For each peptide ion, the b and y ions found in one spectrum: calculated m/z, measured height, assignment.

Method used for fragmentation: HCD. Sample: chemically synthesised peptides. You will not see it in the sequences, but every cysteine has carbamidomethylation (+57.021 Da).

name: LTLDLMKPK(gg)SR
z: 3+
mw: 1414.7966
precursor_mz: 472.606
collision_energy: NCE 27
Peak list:
    215.139	12% = b2
    301.174	2% = y4++
    365.222	4% = y5++
    430.742	4% = y6++
    443.250	3% = b4
    487.284	12% = y7++
    544.798	28% = y8++
    601.342	100% = y4
    651.864	51% = y10++
    729.437	7% = y5
    860.477	5% = y6
    1088.588	1% = y8

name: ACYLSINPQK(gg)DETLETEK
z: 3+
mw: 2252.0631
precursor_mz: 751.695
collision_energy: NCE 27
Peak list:
    147.113	5% = y1
    232.075	57% = b2
    276.155	2% = y2
    377.203	11% = y3
    395.138	27% = b3
    506.246	6% = y4
    508.222	4% = b4
    595.254	2% = b5
    603.796	4% = y9++
    619.330	5% = y5
    645.319	1% = b10++
    667.825	2% = y10++
    708.339	3% = b6
    716.352	100% = y11++
    720.377	10% = y6
    773.373	36% = y12++
    822.381	2% = b7
    829.915	10% = y13++
    849.420	9% = y7
    873.431	33% = y14++
    874.420	5% = b14++
    929.973	31% = y15++
    964.447	23% = y8
    1011.505	37% = y16++
    1206.585	11% = y9
    1334.643	3% = y10
    1431.696	28% = y11
    1545.739	8% = y12

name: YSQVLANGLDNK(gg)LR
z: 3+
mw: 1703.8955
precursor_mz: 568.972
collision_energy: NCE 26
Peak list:
    175.119	19% = y1
    251.103	40% = b2
    288.203	30% = y2
    322.696	5% = y4++
    379.161	27% = b3
    380.209	11% = y5++
    436.751	8% = y6++
    465.262	18% = y7++
    478.230	24% = b4
    522.283	19% = y8++
    530.341	10% = y3
    557.802	28% = y9++
    591.314	15% = b5
    614.344	43% = y10++
    644.384	35% = y4
    662.351	10% = b6
    663.878	41% = y11++
    727.907	33% = y12++
    759.411	100% = y5
    771.423	35% = y13++
    833.415	13% = b8
    872.495	16% = y6
    929.516	29% = y7
    1043.559	24% = y8
    1114.596	23% = y9
    1227.680	8% = y10

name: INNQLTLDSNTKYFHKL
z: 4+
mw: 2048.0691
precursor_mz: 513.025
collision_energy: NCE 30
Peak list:
    132.102	12% = y1
    228.134	28% = b2
    260.197	46% = y2
    342.177	20% = b3
    397.256	16% = y3
    418.216	2% = y10+++
    455.910	4% = y11+++
    468.769	3% = y7++
    470.236	90% = b4
    525.790	6% = y8++
    544.324	8% = y4
    569.306	40% = y9++
    583.320	21% = b5
    597.300	1% = b15+++
    626.820	100% = y10++
    639.999	3% = b16+++
    683.362	93% = y11++
    684.367	33% = b6
    707.388	14% = y5
    733.886	77% = y12++
    790.428	6% = y13++
    835.482	6% = y6
    936.530	5% = y7
    1050.573	2% = y8
    1137.605	5% = y9
    1252.632	6% = y10

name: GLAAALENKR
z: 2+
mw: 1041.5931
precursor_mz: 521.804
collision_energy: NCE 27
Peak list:
    171.113	37% = b2
    175.119	7% = y1
    242.150	49% = b3
    303.214	3% = y2
    313.187	22% = b4
    330.195	3% = y5++
    365.714	12% = y6++
    384.224	18% = b5
    401.233	44% = y7++
    417.257	11% = y3
    436.751	100% = y8++
    493.293	7% = y9++
    497.308	5% = b6
    546.299	33% = y4
    626.351	2% = b7
    659.383	50% = y5
    730.421	66% = y6
    801.458	43% = y7
    872.495	40% = y8

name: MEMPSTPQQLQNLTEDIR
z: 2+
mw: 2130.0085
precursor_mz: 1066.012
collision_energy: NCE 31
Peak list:
    175.119	14% = y1
    261.090	55% = b2
    288.203	63% = y2
    392.131	11% = b3
    403.230	8% = y3
    489.184	3% = b4
    532.273	8% = y4
    633.320	21% = y5
    677.263	5% = b6
    727.884	34% = y12++
    746.404	10% = y6
    778.407	8% = y13++
    860.447	19% = y7
    870.450	23% = y15++
    935.970	7% = y16++
    988.506	26% = y8
    1101.590	23% = y9
    1229.648	19% = y10
    1357.707	5% = y11
    1454.760	100% = y12
    1555.807	8% = y13
    1642.839	5% = y14
    1739.892	19% = y15

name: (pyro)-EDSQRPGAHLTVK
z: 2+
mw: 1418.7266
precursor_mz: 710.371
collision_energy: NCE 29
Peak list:
    147.113	24% = y1
    246.181	27% = y2
    347.229	42% = y3
    442.157	1% = b4
    460.313	14% = y4
    480.718	60% = b9++
    489.796	1% = y9++
    537.260	40% = b10++
    553.825	1% = y10++
    587.784	100% = b11++
    597.341	44% = y11++
    598.258	24% = b5
    637.318	45% = b12++
    752.332	2% = b7
    822.483	19% = y8
    823.369	13% = b8
    960.428	24% = b9
    978.584	1% = y9
    1073.512	26% = b10
    1174.560	13% = b11
    1273.628	9% = b12

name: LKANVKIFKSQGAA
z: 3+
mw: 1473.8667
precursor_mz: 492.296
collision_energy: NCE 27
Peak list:
    161.092	7% = y2
    242.186	11% = b2
    327.719	5% = b6++
    384.261	9% = b7++
    411.229	5% = y8++
    427.266	2% = b4
    457.795	5% = b8++
    475.277	5% = y9++
    526.335	14% = b5
    561.299	7% = y6
    581.833	7% = y11++
    617.351	100% = y12++
    629.388	5% = b11++
    654.430	9% = b6
    657.898	5% = b12++
    681.399	48% = y13++
    693.417	11% = b13++
    708.367	23% = y7
    821.452	14% = y8
    949.547	2% = y9

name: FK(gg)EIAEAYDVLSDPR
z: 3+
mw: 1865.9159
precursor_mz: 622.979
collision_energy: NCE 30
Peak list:
    175.119	8% = y1
    272.172	100% = y2
    387.199	9% = y3
    390.214	2% = b2
    416.714	6% = b6++
    452.232	5% = b7++
    474.231	51% = y4
    519.256	6% = b3
    587.315	72% = y5
    591.277	7% = b9++
    632.340	10% = b4
    686.383	27% = y6
    703.377	15% = b5
    801.410	41% = y7
    832.420	29% = b6
    903.457	42% = b7
    964.473	9% = y8
    1035.510	3% = y9
    1066.520	5% = b8
    1181.547	19% = b9
    1280.616	4% = b10

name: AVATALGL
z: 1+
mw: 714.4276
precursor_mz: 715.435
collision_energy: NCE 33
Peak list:
    132.102	4% = y1
    171.113	69% = b2
    189.123	27% = y2
    242.150	78% = b3
    302.207	41% = y3
    343.198	80% = b4
    373.245	8% = y4
    414.235	100% = b5
    474.292	10% = y5
    527.319	33% = b6
    545.329	6% = y6
    584.340	10% = b7

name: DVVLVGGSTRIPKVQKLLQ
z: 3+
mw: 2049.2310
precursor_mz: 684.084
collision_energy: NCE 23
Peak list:
    147.076	20% = y1
    215.103	20% = b2
    314.171	50% = b3
    427.255	40% = b4
    526.324	10% = b5
    734.454	10% = y13++
    762.965	100% = y14++
    812.499	60% = y15++
    869.041	40% = y16++
    918.575	20% = y17++

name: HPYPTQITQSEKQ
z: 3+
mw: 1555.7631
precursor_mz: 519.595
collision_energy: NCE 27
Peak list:
    147.076	21% = y1
    235.119	22% = b2
    248.121	4% = b4++
    275.171	22% = y2
    298.645	7% = b5++
    310.156	6% = y5++
    360.680	25% = y6++
    362.674	16% = b6++
    398.182	20% = b3
    404.214	9% = y3
    417.222	6% = y7++
    419.216	11% = b7++
    469.740	32% = b8++
    491.246	55% = y4
    495.235	2% = b4
    577.285	3% = b10++
    580.301	1% = y10++
    596.283	19% = b5
    619.305	45% = y5
    720.352	90% = y6
    724.341	100% = b6
    833.436	24% = y7
    837.425	26% = b7
    938.473	4% = b8
    961.495	2% = y8
    1282.606	3% = b11

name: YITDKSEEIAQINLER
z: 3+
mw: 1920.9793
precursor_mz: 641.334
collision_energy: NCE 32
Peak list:
    175.119	24% = y1
    277.155	31% = b2
    304.162	13% = y2
    322.690	2% = y5++
    386.719	2% = y6++
    417.246	19% = y3
    422.238	2% = y7++
    483.724	7% = b8++
    493.229	3% = b4
    531.289	100% = y4
    540.266	4% = b9++
    575.785	3% = b10++
    621.324	5% = b5
    644.373	99% = y5
    708.356	3% = b6
    715.386	11% = y12++
    772.431	83% = y6
    772.899	4% = y13++
    823.423	30% = y14++
    837.399	6% = b7
    843.468	79% = y7
    879.965	4% = y15++
    956.552	14% = y8
    966.441	52% = b8
    1079.526	12% = b9
    1085.595	8% = y9
    1150.563	8% = b10
    1214.638	7% = y10
    1278.621	4% = b11
    1301.670	11% = y11